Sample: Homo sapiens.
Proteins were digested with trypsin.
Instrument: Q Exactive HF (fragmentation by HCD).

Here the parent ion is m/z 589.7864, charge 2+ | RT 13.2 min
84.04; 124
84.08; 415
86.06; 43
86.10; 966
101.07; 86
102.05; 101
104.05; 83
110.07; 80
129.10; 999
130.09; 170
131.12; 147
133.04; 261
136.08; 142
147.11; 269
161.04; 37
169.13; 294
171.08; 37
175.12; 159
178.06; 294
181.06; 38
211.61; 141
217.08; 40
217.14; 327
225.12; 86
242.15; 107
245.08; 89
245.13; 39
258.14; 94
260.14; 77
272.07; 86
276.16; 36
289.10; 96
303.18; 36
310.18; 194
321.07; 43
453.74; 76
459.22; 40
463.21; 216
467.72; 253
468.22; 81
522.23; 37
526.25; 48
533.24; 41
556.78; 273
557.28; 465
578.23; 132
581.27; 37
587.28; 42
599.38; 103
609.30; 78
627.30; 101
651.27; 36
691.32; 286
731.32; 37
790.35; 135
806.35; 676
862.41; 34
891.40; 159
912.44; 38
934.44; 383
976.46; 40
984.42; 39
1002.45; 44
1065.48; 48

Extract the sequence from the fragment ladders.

The neutral mass calculated from the precursor m/z 589.7864 and charge 2+ is 1177.558 Da.

y ladder, read from the C-terminal end, beginning with water plus a proton (19.018):
y1 175.12: +156.10 = R
y3 463.21: +288.09 = a gap that could be C(+57.02) + Q
y4 578.23: +115.02 = D
y5 691.32: +113.09 = L/I
y6 806.35: +115.03 = D
y7 934.44: +128.09 = K
y8 1065.48: +131.04 = M
Interval from the last y ion to the full peptide (MH+): 113.09 = L/I

Together the steps give LMKDLD<gap 288.09>R, with each open stretch written as its mass. L = Leu or Ile.

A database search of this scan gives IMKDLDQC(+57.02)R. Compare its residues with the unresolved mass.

288.09 = QC(+57.02) (calculated 288.089)
The whole peptide comes to 1177.558 Da, against 1177.558 measured.

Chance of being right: 0.99
Annotated peaks: 175.12 y(1); 463.21 y(3); 578.23 y(4); 691.32 y(5); 806.35 y(6); 934.44 y(7); 467.72 y(7)++; 1065.48 y(8); 533.24 y(8)++; 245.13 b(2); 459.22 y(7)-NH3++; 217.14 a(2); 581.27 precursor-NH3++; 84.04 imm(Q-NH3); 84.08 imm(K-NH3); 86.10 imm(L/I); 101.07 imm(Q); 104.05 imm(M); 133.04 imm(C(cam))